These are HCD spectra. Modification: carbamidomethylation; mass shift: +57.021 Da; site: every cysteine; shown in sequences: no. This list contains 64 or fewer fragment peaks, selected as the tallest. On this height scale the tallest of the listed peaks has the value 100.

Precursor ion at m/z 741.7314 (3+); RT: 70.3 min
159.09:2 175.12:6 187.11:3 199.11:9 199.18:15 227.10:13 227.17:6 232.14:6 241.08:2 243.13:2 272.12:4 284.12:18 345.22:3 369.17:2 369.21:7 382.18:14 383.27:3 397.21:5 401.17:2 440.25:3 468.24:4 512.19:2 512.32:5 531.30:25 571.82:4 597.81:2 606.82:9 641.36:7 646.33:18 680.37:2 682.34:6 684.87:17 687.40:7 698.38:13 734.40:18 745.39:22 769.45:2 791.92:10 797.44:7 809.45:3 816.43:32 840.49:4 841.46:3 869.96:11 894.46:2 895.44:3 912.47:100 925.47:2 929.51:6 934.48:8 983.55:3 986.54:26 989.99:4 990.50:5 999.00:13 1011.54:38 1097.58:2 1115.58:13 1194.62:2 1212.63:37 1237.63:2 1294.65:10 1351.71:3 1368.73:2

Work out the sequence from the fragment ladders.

The precursor sits at m/z 741.7314 with charge 3+, so the neutral mass is 2222.172 Da.

Here is the y series, read from the C-terminus and starting from water plus a proton (19.018):
y1 175.12: +156.10 = R
y2 232.14: +57.02 = G
y3 345.22: +113.08 = L/I
y4 531.30: +186.08 = W
y5 646.33: +115.03 = D
y6 745.39: +99.06 = V
y7 816.43: +71.04 = A
y8 929.51: +113.08 = L/I
y9 986.54: +57.03 = G
y10 1115.58: +129.04 = E
y11 1212.63: +97.05 = P
Subtracting the last y ion from MH+: 1010.55 = unidentified residues

Reading from the N-terminal end, the b series starts at a proton (1.007):
b? 383.27: +382.26 = unidentified residues
b? 512.32: +129.05 = E
b? 641.36: +129.04 = E
b? 698.38: +57.02 = G
b? 797.44: +99.06 = V
b? 912.47: +115.03 = D
b? 1011.54: +99.07 = V
b? 1237.63: +226.09 = a gap that fits E + P (order open)
b? 1294.65: +57.02 = G

Result: <gap 382.26>EEGVDVPEGLAVDWLGR, incomplete where a mass is shown. Leu and Ile weigh the same, so both are written L.

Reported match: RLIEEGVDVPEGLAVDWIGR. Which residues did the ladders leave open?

382.26: RLI, 382.269 by calculation
Calculated mass 2222.170 Da; observed 2222.172 Da.

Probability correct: 99%
Fragment ions: {"y1": 175.12, "y2": 232.14, "y3": 345.22, "y4": 531.30, "y5": 646.33, "y6": 745.39, "y7": 816.43, "y8": 929.51, "y9": 986.54, "y10": 1115.58, "y11": 1212.63, "y11²⁺": 606.82, "y15²⁺": 791.92, "b3": 383.27, "b4": 512.32, "b5": 641.36, "b6": 698.38, "b7": 797.44, "b8": 912.47, "b9": 1011.54, "b11": 1237.63, "b12": 1294.65, "y11-H2O": 1194.62, "y11-H2O²⁺": 597.81, "b6-H2O": 680.37, "b8-H2O": 894.46, "b8-NH3": 895.44, "a9": 983.55, "PE-CO internal": 199.11, "LI-CO internal": 199.18, "PE internal": 227.10, "LI internal": 227.17, "IE internal": 243.13, "GVD internal": 272.12, "PEG internal": 284.12, "PEGLA internal": 468.24, "imm(W)": 159.09}